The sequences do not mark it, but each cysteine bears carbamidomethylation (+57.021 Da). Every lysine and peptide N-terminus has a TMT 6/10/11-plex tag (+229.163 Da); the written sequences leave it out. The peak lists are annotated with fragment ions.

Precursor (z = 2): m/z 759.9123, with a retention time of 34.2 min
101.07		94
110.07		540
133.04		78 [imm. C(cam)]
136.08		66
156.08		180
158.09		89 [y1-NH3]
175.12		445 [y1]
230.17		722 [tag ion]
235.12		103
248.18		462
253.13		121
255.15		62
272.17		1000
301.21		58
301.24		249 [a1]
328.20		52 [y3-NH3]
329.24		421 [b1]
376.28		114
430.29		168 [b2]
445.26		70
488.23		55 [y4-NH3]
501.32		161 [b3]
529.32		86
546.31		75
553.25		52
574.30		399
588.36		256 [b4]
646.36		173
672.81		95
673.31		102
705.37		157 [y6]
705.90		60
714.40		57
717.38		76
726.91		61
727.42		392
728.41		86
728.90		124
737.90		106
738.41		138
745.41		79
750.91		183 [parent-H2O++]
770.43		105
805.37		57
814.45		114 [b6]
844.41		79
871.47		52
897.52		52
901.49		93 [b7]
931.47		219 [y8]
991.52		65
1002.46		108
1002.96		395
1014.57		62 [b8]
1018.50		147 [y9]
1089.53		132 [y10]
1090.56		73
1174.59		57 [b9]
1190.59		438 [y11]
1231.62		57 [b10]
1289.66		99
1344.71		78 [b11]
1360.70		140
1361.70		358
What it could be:
- VTASPQ(deam)SLCGLR (0.98)
Chemical formula: C61[13C]4H112N17[15N]O21S
Calculated monoisotopic mass: 1517.8075 Da
Error: +1.7 ppm
Explained intensity: 40%
Bond coverage: 10 of 11
Observed mass: 1517.810 Da
Order not shown by the fragments: P5-Q6

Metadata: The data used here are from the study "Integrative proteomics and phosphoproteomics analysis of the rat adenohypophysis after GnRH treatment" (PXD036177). The origin of the sample is Rattus norvegicus. Sample details: material: adenohypophysis; multiplexed conditions: negative control and GnRH (gonadorelin) treated. The peptides come from proteins digested with trypsin. Spectra were recorded on Q Exactive HF using HCD fragmentation.